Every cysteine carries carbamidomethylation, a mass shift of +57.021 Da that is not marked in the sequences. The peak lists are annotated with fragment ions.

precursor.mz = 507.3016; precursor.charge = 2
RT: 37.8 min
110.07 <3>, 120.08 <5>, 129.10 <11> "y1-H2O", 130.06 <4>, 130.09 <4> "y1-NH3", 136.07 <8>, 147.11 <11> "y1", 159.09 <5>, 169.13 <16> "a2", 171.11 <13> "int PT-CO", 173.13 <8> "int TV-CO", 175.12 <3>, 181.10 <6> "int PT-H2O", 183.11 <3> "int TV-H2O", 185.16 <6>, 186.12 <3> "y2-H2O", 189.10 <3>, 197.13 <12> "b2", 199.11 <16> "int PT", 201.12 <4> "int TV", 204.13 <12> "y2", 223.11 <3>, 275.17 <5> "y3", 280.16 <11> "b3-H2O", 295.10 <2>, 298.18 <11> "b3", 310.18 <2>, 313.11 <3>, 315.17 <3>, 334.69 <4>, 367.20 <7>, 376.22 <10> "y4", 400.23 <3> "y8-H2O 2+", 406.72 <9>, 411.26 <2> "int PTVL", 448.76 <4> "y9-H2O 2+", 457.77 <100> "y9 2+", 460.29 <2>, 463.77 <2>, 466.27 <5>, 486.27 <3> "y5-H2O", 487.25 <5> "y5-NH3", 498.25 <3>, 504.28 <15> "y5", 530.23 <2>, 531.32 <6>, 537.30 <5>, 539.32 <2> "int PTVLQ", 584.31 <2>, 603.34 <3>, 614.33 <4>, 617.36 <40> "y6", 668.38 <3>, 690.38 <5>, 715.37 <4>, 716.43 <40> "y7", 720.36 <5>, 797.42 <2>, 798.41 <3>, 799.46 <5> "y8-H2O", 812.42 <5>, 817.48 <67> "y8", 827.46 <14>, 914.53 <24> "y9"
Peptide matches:
1. VPTVLQTAGK, 99%
Elemental formula: C45H80N12O14
Calculated monoisotopic mass: 1012.5917 Da
Mass error: -3.0 ppm
Bonds covered: 9 of 9
Protein match: Retinol-binding protein 3 (RBP3, P10745)
Location: 937-946
Organism: Homo sapiens
Measured neutral mass: 1012.589 Da
Order taken from the database: none

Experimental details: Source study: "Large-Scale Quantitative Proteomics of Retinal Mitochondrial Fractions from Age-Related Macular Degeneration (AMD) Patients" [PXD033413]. Biological source: Homo sapiens. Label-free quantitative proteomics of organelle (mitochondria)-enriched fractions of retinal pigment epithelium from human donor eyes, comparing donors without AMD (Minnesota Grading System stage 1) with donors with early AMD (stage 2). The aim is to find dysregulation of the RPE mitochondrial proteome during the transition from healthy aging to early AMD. Recorded for this sample: material: retinal pigment epithelium, organelle-enriched fraction; clinical group: early AMD (Minnesota Grading System stage 2). Proteolytic enzyme: trypsin. These spectra were measured on Orbitrap Fusion Lumos.